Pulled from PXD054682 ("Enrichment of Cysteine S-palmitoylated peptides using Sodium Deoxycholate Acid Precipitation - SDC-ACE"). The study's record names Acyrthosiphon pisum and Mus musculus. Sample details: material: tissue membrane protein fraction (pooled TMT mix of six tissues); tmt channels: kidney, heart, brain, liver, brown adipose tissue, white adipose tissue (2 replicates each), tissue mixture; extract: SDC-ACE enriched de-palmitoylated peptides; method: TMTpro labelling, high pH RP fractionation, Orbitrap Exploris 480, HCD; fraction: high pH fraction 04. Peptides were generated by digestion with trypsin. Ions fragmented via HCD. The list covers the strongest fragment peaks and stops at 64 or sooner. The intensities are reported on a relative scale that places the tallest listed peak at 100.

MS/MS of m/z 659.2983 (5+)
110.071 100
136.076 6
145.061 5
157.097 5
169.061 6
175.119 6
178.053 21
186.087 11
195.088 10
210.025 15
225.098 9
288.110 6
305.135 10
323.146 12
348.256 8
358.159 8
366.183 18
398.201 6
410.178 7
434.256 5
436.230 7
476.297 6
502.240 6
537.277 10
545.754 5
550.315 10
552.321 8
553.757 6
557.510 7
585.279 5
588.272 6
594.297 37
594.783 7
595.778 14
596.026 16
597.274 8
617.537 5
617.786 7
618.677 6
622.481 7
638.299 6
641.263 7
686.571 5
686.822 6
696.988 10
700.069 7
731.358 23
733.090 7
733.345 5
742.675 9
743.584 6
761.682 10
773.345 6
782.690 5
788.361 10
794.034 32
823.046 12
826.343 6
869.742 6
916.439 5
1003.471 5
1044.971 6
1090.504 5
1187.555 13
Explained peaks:
* 175.119 = y1
* 436.230 = y4
* 537.277 = y5
* 594.297 = y6
* 731.358 = y7
* 366.183 = y7^2
* 916.439 = y9
* 1003.471 = y10
* 502.240 = y10^2
* 1090.504 = y11
* 545.754 = y11^2
* 1187.555 = y12
* 696.988 = y22^3
* 742.675 = y23^3
* 761.682 = y24^3
* 794.034 = y25^3
* 823.046 = y26^3
* 186.087 = b2
* 323.146 = b3
* 410.178 = b4
* 641.263 = b7
* 826.343 = b9
* 773.345 = b16^2
* 585.279 = y12-H2O^2
* 169.061 = b2-NH3
* 305.135 = b3-H2O
* 145.061 = int(SG)
* 195.088 = int(GH)
* 225.098 = int(HS)
* 110.071 = immonium H
What it could be:
1. GQHSSGSGQSPGHGQRGSGSGQSPSSGQHGTGFGR (confidence 0.99)
Formula: C129H198N52O51
Calculated monoisotopic mass: 3291.4499 Da
Matched intensity: 61%
Bond coverage: 19 of 34
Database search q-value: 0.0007
Protein match: Hornerin (HRNR, Q86YZ3)
Taxon: Homo sapiens
Residues whose order the peaks leave open: G1-Q2, S5-S7, G8-Q9, G14-R16, G17-S23, G27-Q28, G32-G34